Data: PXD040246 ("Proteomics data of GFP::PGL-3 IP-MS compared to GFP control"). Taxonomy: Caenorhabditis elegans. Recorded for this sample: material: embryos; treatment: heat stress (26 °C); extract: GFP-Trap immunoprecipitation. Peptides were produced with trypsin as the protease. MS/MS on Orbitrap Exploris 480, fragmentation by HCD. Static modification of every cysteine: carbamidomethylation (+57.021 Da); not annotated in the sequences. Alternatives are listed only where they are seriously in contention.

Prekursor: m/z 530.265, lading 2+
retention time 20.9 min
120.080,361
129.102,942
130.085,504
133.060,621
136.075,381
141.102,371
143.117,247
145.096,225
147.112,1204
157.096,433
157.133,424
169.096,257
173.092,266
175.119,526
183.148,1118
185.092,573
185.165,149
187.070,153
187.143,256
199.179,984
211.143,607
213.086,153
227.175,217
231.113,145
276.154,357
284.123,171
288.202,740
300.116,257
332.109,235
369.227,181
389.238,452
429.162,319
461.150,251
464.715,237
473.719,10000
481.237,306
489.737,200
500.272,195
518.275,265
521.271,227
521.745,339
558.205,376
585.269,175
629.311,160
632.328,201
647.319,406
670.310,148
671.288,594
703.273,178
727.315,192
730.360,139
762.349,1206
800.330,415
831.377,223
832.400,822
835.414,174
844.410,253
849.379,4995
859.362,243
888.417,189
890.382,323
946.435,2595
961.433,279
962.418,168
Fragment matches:
147.112 → y1 +K
276.154 → y2 +E
389.238 → y3 +L
518.275 → y4 +E
647.319 → y5 +E
762.349 → y6 +D
849.379 → y7 +S
946.435 → y8 +P
473.719 → y8++
211.143 → b2 +LP
671.288 → b6
129.102 → y1-H2O
130.085 → y1-NH3
500.272 → y4-H2O
629.311 → y5-H2O
831.377 → y7-H2O
464.715 → y8-H2O++
183.148 → a2
521.745 → p-NH3++
157.096 → internal PS-CO
185.092 → internal PS
300.116 → internal PSD
332.109 → internal SDE
429.162 → internal PSDE
461.150 → internal SDEE
558.205 → internal PSDEE
Ranked matches:
- LPSDEELEK, probability 99%
Chemical formula: C45H74N10O19
Calculated mass: 1058.5132 Da
Bond coverage: 8 of 8
From protein: Pre-rRNA-processing protein TSR2 homolog (tsr-2, Q2HQJ8)
Protein positions: 111-119
Protein's organism: Caenorhabditis elegans
Precursor neutral mass: 1058.515 Da
Order not shown by the fragments: none